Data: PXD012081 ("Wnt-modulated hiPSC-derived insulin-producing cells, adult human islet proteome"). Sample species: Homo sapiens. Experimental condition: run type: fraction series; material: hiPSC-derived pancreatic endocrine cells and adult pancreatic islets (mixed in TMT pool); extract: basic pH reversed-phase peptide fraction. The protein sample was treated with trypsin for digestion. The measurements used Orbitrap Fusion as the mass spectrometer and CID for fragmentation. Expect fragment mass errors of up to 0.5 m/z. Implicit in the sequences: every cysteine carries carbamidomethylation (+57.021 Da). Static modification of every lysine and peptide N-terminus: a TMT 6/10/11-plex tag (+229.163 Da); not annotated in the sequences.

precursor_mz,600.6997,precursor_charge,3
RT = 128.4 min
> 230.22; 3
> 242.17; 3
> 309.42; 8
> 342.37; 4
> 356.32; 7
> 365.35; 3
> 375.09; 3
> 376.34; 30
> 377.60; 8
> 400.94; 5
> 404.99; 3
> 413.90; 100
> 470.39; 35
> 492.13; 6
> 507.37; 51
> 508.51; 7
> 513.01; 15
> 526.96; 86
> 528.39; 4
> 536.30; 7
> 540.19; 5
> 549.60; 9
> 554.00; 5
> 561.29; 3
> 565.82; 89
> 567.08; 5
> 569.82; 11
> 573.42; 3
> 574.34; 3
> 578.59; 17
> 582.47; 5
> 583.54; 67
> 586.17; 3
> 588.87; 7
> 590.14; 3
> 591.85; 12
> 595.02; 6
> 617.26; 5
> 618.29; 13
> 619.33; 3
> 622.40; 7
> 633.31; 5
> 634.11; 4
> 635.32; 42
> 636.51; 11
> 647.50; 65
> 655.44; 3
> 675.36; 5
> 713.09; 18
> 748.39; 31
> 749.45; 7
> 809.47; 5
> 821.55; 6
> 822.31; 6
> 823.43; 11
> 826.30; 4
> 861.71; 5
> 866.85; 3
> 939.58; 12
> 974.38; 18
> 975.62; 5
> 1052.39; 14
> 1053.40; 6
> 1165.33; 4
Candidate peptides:
- RPVEDLILQMK, 99%
PTMs: only the fixed ones
Calculated monoisotopic mass: 1799.0745 Da
Share of listed intensity explained: 65%
Cleavages seen: 8 of 10
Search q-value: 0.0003
Peak annotations:
| m/z | ion |
|---|---|
| 413.90 | b5(2+) |
| 526.96 | b7(2+) |
| 583.54 | b8(2+) |
| 647.50 | b9(2+) |
| 507.37 | y2 |
| 635.32 | y3 |
| 470.39 | b6(2+) |
| 748.39 | y4 |
| 376.34 | y1 |
| 713.09 | b10(2+) |
| 974.38 | y6 |
| 1052.39 | b7 |
| 618.29 | y3-NH3 |
| 939.58 | b6 |
| 636.51 | y3 M+1 |
| 749.45 | y4 M+1 |
| 508.51 | y2 M+1 |
| 1053.40 | b7 M+1 |
| 582.47 | b3 |
| 826.30 | b5 |
| 242.17 | b2(2+) |
| 619.33 | y3-NH3 M+1 |